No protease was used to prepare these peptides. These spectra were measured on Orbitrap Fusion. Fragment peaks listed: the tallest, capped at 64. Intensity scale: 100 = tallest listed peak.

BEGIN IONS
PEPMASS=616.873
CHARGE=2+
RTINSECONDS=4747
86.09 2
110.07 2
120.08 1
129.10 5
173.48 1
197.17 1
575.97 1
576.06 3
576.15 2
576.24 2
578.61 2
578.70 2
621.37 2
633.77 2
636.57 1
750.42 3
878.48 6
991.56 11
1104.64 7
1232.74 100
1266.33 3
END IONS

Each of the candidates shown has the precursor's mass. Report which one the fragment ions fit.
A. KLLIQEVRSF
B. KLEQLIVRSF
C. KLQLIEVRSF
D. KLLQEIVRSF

The peptide is KLLQEIVRSF (D).

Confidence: secure
Peak identities:
mz,ion
86.09,L/I immonium
120.08,F immonium
621.37,y5
750.42,y6
878.48,y7
991.56,y8
1104.64,y9
1232.74,precursor